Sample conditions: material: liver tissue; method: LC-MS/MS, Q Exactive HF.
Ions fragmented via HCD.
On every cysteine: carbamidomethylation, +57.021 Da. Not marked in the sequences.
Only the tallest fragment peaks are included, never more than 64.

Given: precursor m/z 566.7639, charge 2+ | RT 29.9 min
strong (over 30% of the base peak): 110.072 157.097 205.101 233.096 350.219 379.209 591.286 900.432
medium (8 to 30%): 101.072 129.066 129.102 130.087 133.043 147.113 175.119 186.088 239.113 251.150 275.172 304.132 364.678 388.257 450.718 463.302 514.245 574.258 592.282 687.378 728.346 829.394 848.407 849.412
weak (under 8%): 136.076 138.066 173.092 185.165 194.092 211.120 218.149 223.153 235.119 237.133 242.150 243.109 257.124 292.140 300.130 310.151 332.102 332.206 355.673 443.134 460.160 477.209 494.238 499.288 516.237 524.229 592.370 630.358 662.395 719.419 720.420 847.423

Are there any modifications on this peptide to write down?
The answer is no.

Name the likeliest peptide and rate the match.
TMATHPDGFR 99%

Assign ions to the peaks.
{"591.286": "y5", "110.072": "immonium H", "379.209": "y3", "205.101": "a2", "900.432": "y8", "233.096": "b2", "728.346": "y6", "829.394": "y7", "175.119": "y1", "364.678": "y6²⁺", "239.113": "internal TH", "304.132": "b3", "574.258": "y5-NH3", "450.718": "y8²⁺", "310.151": "internal ATH", "516.237": "y9²⁺", "524.229": "b5-H2O", "355.673": "y6-H2O²⁺", "292.140": "internal ATH-H2O", "173.092": "internal AT", "235.119": "internal HP", "211.120": "internal TH-CO", "494.238": "y4", "477.209": "y4-NH3"}

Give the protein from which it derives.
Aspartate dehydrogenase domain-containing protein (ASPDH, A6ND91), residues 149 to 158.